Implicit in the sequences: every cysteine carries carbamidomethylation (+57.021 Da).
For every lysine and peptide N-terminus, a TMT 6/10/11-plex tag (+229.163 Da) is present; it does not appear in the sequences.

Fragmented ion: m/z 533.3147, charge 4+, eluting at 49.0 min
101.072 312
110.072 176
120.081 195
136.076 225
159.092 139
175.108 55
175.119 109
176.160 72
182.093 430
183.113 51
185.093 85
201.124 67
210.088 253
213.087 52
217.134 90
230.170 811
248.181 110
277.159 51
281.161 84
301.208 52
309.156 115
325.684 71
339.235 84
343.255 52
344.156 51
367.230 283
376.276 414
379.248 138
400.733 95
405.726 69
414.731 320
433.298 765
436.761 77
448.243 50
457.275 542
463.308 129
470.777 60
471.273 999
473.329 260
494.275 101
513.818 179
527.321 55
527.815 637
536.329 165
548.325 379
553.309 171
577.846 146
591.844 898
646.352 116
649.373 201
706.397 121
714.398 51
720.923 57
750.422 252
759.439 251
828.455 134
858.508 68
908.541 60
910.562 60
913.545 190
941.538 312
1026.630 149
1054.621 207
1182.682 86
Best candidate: RPNSGSLIQVVTTDGK
ID confidence: very high, 99%
Share of listed intensity explained: 56%
Bond coverage: 9 of 15
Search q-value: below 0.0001
Protein: Dihydropteridine reductase (Qdpr, Q8BVI4)
Position in protein: 218-233
Protein's organism: Mus musculus
Ions assigned: 376.28 = y1+, 433.30 = y2+, 548.33 = y3+, 649.37 = y4+, 750.42 = y5+, 828.46 = b6+, 414.73 = b6++, 941.54 = b7+, 471.27 = b7++, 1054.62 = b8+, 527.82 = b8++, 1182.68 = b9+, 591.84 = b9++, 405.73 = b6-H2O++, 913.55 = a7+, 1026.63 = a8+, 183.11 = internal SL-H2O, 201.12 = internal SL, 101.07 = imm. Q, 230.17 = tag ion

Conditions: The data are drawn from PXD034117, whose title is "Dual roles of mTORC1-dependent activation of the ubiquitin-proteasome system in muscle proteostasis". The sample derives from Mus musculus. Conditions of this sample: material: skeletal muscle. Cleavage enzyme: trypsin. Which instrument? Q Exactive HF.